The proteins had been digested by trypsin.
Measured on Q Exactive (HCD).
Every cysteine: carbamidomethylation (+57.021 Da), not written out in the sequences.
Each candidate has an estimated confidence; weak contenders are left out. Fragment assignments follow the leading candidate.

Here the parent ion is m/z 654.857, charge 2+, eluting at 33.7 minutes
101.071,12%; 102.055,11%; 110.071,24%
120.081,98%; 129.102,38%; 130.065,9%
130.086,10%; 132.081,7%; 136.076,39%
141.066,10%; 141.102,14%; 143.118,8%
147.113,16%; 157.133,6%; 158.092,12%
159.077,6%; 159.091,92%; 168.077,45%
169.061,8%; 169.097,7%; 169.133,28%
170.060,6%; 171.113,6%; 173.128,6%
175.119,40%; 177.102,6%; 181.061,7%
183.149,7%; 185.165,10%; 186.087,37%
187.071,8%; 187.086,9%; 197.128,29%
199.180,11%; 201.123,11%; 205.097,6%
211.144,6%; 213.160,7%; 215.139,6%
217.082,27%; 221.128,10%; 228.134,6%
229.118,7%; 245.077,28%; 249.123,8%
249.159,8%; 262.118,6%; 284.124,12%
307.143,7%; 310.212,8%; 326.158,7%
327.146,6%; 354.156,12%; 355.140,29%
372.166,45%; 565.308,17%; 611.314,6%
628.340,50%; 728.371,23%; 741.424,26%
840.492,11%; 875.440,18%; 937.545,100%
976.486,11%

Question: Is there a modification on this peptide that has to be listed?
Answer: Negative.

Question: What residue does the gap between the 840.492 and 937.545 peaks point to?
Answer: It works out to 97.053, which fits proline (P) (residue mass 97.053).

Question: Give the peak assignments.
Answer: 175.12 y1, 628.34 y5, 741.42 y6, 840.49 y7, 937.55 y8, 186.09 b2, 372.17 b3, 611.31 y5-NH3, 168.08 b2-H2O, 169.06 b2-NH3, 354.16 b3-H2O, 355.14 b3-NH3, 101.07 a1, 158.09 a2, 169.13 PV-CO internal, 183.15 LP-CO internal, 185.17 VL-CO internal, 197.13 PV internal, 211.14 LP internal, 213.16 VL internal, 310.21 PVL internal, 159.09 imm. W

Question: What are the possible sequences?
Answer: QGWPVLPLQDR
P(correct): 99%

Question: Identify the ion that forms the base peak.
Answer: The peak at m/z 937.545 is y8: the last 8 residues (PVLPLQDR), charge 1+.

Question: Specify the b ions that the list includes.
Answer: b2 and b3.

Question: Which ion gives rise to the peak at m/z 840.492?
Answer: The ion y7 gives the peak at m/z 840.492; it corresponds to the last 7 residues (VLPLQDR), charge 1+.

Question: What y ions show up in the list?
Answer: y1, y5, y6, y7 and y8.